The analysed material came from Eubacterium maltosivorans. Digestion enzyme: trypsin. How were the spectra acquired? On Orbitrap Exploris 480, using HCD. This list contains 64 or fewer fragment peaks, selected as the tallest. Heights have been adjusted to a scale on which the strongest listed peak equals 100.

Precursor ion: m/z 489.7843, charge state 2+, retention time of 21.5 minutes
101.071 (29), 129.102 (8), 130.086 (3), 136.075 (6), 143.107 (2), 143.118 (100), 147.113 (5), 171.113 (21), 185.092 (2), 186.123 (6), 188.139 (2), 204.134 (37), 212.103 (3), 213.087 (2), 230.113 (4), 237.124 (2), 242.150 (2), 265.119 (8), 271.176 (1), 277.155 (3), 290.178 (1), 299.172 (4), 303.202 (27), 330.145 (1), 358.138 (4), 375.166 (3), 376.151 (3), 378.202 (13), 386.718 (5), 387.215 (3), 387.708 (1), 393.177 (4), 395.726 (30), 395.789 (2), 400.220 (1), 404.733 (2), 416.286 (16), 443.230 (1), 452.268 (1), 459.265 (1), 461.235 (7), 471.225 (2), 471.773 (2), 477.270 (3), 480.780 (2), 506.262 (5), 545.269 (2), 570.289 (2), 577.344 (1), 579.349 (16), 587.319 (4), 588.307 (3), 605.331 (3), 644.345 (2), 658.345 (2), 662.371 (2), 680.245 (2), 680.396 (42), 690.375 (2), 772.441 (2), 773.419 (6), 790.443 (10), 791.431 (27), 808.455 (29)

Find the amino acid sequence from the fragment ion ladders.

The uncharged mass of the precursor at m/z 489.7843 (2+) is 977.554 Da.

The y series goes from the C-terminus, and its starting value is water plus a proton (19.018):
y1 147.113: +128.095 = K
y2 204.134: +57.021 = G
y3 303.202: +99.068 = V
y4 416.286: +113.084 = L/I
y5 579.349: +163.063 = Y
y6 680.396: +101.047 = T
y7 808.455: +128.059 = Q
Remainder from the last y ion to MH+: 170.11 = maybe A + V, or G + L/I; order not shown

We read the b series from the N-terminus, starting from a proton (1.007):
b2 171.113: +170.106 = maybe A + V, or G + L/I; order not shown
b3 299.172: +128.059 = Q
b4 400.220: +101.048 = T

These steps get as far as [gap 170.106]QTYLVGK, leaving the gaps open. I and L are not distinguished.

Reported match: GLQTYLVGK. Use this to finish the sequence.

Gap 170.106 -> GL (170.106)
The peptide's calculated mass is 977.555 Da.

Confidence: 99%
Peak labels:
147.113 → y1
204.134 → y2
303.202 → y3
416.286 → y4
579.349 → y5
290.178 → y5^2
680.396 → y6
808.455 → y7
404.733 → y7^2
171.113 → b2
299.172 → b3
400.220 → b4
129.102 → y1-18
130.086 → y1-17
186.123 → y2-18
790.443 → y7-18
791.431 → y7-17
395.726 → y7-18^2
452.268 → y8-18^2
545.269 → b5-18
143.118 → a2
271.176 → a3
480.780 → precursor-18^2
212.103 → int QT-18
230.113 → int QT
237.124 → int TY-28
242.150 → int LQ
265.119 → int TY
277.155 → int YL
375.166 → int QTY-18
378.202 → int TYL
393.177 → int QTY
477.270 → int TYLV
506.262 → int LQTY
101.071 → Imm-Q
136.075 → Imm-Y